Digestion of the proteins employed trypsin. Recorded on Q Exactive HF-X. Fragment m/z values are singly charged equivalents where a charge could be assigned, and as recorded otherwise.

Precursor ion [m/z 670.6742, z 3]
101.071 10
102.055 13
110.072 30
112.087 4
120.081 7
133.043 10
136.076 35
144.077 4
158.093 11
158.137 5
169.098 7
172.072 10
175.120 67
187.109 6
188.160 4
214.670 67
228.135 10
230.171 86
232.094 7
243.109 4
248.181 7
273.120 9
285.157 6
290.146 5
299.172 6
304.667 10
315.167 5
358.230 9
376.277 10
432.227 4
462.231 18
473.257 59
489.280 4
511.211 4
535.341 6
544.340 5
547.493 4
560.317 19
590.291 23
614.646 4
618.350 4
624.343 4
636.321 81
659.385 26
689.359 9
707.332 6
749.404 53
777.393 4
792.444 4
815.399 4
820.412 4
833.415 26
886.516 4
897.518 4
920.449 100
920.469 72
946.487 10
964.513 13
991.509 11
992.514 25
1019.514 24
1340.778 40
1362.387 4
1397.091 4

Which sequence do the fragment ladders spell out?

Precursor neutral mass is 2009.001 Da (m/z 670.6742, charge state 3+).

y ions, from the C-terminus, starting at water plus a proton (19.018):
y1 175.120: +156.102 = R
y2 290.146: +115.026 = D
y4 462.231: +172.085 = a gap that may be A + T (this step gives no order)
y5 590.291: +128.060 = Q
y6 689.359: +99.068 = V
y8 833.415: +144.056 = a gap that may be G + S (this step gives no order)
y9 920.449: +87.034 = S
y10 1019.514: +99.065 = V
From: last y ion; to: whole peptide (MH+); difference: 990.49 = an open gap

b ions read from the N-terminal end; the starting point is a proton (1.007):
b1 358.230: +357.223 = Q with the terminal +229.16
b2 473.257: +115.027 = D
b3 636.321: +163.064 = Y
b4 749.404: +113.083 = L/I
b6 920.469: +171.065 = a gap that may be G + N (this step gives no order)
b7 991.509: +71.040 = A

The steps fix [TMT6plex]-QDYL{171.065}AVS{144.056}VQ{172.085}DR, where a mass stands for residues that they leave open. Read L as L or I.

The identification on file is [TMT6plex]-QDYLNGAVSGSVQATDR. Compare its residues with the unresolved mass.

The gap of 171.065 is NG, calculated 171.064.
The gap of 144.056 is GS, calculated 144.053.
The gap of 172.085 is AT, calculated 172.085.
The peptide's calculated mass is 2009.002 Da.

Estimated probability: 0.99
Fragment matches: 175.120 -> y1+; 290.146 -> y2+; 462.231 -> y4+; 590.291 -> y5+; 689.359 -> y6+; 833.415 -> y8+; 920.449 -> y9+; 1019.514 -> y10+; 358.230 -> b1+; 473.257 -> b2+; 636.321 -> b3+; 749.404 -> b4+; 920.469 -> b6+; 991.509 -> b7+; 158.093 -> y1-NH3+; 273.120 -> y2-NH3+; 815.399 -> y8-H2O+; 144.077 -> NG-CO internal; 169.098 -> VS-H2O internal; 172.072 -> NG internal; 187.109 -> VS internal; 228.135 -> LN internal; 232.094 -> SGS internal; 243.109 -> NGA internal; 285.157 -> LNG internal; 299.172 -> VQA internal; 315.167 -> SVQ internal; 101.071 -> imm(Q); 112.087 -> imm(R-NH3); 136.076 -> imm(Y); 230.171 -> cleaved tag